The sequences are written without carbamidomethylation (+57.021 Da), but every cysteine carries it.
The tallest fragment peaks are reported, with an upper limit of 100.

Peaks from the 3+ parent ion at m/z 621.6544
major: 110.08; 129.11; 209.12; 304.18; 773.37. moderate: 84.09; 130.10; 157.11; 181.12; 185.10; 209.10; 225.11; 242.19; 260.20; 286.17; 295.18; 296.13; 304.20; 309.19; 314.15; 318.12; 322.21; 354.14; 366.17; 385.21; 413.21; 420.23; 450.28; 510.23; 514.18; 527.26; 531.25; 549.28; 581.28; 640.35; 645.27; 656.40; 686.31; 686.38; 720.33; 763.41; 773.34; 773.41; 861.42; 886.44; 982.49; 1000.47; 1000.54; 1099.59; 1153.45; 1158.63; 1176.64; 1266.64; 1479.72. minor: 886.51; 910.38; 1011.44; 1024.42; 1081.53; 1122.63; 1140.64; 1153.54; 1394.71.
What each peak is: 260.20 is y2 +LK | 420.23 is y3 +C | 549.28 is y4 +E | 773.37 is y6 +SH | 886.44 is y7 +I | 209.10 is b2 +HA | 450.28 is b4 +LK | 763.41 is b7 +PSE | 531.25 is y4-H2O | 304.18 is b3-H2O | 354.14 is int(SHE) | 413.21 is int(PSEV)
Peptide matches:
1) HALKPSEVDISHECLK	99%
PTMs: only the fixed ones
Theoretical neutral mass: 1861.9356 Da
Precursor mass error: +3.1 ppm
Intensity explained: 25%
Species: Helicobacter pylori
Precursor neutral mass: 1861.941 Da

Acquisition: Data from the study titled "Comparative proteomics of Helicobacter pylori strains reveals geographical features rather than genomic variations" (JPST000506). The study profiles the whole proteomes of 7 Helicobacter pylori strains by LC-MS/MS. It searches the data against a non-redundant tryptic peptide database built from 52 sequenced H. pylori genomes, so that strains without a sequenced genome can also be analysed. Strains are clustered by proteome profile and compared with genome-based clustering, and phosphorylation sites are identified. Digestion was done with trypsin.